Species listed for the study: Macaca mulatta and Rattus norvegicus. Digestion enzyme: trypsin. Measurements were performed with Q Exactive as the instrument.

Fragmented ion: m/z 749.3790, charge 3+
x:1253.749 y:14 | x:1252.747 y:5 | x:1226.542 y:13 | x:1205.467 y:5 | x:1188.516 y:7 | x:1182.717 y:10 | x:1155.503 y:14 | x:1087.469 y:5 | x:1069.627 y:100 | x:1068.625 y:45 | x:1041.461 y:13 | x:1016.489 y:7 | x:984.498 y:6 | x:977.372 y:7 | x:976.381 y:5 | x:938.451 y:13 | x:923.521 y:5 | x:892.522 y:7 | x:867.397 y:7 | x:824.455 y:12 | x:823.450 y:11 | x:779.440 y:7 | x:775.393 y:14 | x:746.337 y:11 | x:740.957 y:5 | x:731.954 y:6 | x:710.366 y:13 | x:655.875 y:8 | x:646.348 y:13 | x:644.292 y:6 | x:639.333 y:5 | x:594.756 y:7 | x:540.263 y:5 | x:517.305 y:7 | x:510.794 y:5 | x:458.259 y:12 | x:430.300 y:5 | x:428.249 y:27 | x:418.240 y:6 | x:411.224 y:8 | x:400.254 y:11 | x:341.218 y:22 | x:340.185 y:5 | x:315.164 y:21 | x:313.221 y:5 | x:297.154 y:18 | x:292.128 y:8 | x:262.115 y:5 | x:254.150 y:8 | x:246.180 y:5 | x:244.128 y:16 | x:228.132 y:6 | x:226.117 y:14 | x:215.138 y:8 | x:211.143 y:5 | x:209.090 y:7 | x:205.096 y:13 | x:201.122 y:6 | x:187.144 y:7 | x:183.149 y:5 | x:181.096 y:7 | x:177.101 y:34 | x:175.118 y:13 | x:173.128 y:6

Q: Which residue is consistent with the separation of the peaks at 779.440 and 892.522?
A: Gap 113.082: leucine or isoleucine (L/I), residue mass 113.084.

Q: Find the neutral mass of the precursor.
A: Subtract 1.00728 from the m/z and multiply the result by 3: 2245.115 Da.

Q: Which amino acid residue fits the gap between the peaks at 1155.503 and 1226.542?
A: The residue mass of alanine (A) is 71.037, which matches the gap of 71.039.

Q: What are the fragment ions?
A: 315.164 [y5-17^2+], 775.393 [y6], 1155.503 [y9], 938.451 [y7], 175.118 [y1], 1041.461 [y8], 646.348 [y5], 1226.542 [y10], 400.254 [int TGIK], 215.138 [b2], 254.150 [b3-18], 779.440 [b7], 1016.489 [y17^2+], 187.144 [a2], 867.397 [y14^2+], 892.522 [b8], 517.305 [y4], 418.240 [y3], 510.794 [b9^2+]

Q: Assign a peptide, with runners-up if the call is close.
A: LTGIKHELQANCYEEVKDR [very strong]

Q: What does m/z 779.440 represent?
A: Ion: b7. m/z: 779.440. Corresponds to the first 7 residues (LTGIKHE), charge 1+.

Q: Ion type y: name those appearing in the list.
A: y1, y3, y4, y5, y6, y7, y8, y9, y10, y14 and y17.

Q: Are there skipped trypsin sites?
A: Missed sites: 2, after K5 and K17.

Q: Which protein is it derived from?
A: Cofilin-1 (Cfl1, P45592, Rattus norvegicus), residues 128 to 146; it is shared, with other genes numbering 3.